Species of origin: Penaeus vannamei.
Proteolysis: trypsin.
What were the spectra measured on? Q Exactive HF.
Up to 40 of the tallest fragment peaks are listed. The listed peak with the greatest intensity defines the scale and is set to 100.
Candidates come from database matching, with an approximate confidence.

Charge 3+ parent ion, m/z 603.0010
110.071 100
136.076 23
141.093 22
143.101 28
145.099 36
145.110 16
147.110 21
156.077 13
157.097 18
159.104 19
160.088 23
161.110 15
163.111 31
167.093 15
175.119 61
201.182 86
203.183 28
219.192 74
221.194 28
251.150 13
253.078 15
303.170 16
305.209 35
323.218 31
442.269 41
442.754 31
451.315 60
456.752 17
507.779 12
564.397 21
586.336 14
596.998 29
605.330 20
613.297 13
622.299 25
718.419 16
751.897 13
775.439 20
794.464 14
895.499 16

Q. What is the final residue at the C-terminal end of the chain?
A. Lysine, symbol K.

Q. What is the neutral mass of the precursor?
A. With 1.00728 as the proton mass, (m/z − 1.00728) × 3 = 1805.981 Da.

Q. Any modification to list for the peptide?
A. Yes, it has an iTRAQ 8-plex tag on the N-terminus and an iTRAQ 8-plex tag on K10.

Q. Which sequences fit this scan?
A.
1. (itraq8)-HYLGHTDDIK(itraq8)	0.99

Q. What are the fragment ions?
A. 110.07 immonium H; 451.32 y1+; 442.27 b1+; 305.21 intact tag; 597.00 prec-H2O+++; 622.30 b8++; 136.08 immonium Y; 564.40 y2+; 775.44 b4+; 605.33 b2+; 456.75 b5++; 303.17 b2++; 718.42 b3+; 895.50 y5+; 794.46 y4+; 613.30 b8-H2O++; 507.78 y6-H2O++